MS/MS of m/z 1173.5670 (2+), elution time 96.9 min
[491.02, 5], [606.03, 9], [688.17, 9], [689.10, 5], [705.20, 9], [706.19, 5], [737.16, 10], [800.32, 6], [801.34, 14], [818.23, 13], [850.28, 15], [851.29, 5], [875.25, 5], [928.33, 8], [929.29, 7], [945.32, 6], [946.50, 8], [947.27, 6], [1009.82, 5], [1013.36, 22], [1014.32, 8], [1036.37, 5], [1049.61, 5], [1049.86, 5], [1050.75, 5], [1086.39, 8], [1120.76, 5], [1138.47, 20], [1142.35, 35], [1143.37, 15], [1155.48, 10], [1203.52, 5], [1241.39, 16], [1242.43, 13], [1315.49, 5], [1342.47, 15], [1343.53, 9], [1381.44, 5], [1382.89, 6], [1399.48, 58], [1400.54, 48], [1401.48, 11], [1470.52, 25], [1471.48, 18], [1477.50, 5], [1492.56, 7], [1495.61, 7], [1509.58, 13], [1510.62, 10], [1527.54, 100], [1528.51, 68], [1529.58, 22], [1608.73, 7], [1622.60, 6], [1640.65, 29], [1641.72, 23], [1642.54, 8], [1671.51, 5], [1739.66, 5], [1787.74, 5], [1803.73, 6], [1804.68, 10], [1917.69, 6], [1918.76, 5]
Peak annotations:
491.02  y5
606.03  y6 +D
737.16  y7 +M
850.28  y8 +L
1013.36  y9 +Y
1142.35  y10 +E
1241.39  y11 +V
1342.47  y12 +T
1399.48  y13 +G
1470.52  y14 +A
1527.54  y15 +G
1640.65  y16 +I
1803.73  y17 +Y
1917.69  y18 +N
1009.82  y19++ +T
705.20  b7
818.23  b8 +I
875.25  b9 +G
946.50  b10 +A
1203.52  b13 +GTV
1495.61  b15 +EY
1608.73  b16 +L
1739.66  b17 +M
1381.44  y13-H2O
1509.58  y15-H2O
1622.60  y16-H2O
1036.37  y20-H2O++
688.17  b7-NH3
800.32  b8-H2O
801.34  b8-NH3
928.33  b10-H2O
1086.39  b12-H2O
1315.49  b14-NH3
1477.50  b15-H2O
689.10  b7-NH3 M+1
706.19  b7 M+1
851.29  y8 M+1
1014.32  y9 M+1
1143.37  y10 M+1
1242.43  y11 M+1
1343.53  y12 M+1
1400.54  y13 M+1
1471.48  y14 M+1
1510.62  y15-H2O M+1
1528.51  y15 M+1
1641.72  y16 M+1
1918.76  y18 M+1
Possible sequences:
- IAAATNYIGAGTVEYLMDADTGK isolated at M+1 - 90%
Modified residues: none
Formula: C102H161N25O36S
Intensity explained: 84%
Measured neutral mass: 2345.119 Da (M+1 peak)
Order taken from the database: I1-A4, A19-K23

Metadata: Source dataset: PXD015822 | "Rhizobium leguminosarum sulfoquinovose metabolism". Taxon: Rhizobium cf. leguminosarum. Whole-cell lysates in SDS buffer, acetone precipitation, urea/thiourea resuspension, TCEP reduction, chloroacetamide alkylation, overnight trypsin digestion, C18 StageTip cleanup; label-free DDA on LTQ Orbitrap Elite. Experimental condition: material: whole cell lysate; treatment: sulfoquinovose. For digestion, trypsin was used. Spectra were recorded on LTQ Orbitrap Elite using CID fragmentation. Fragment masses are of low resolution, good to about 0.5 m/z.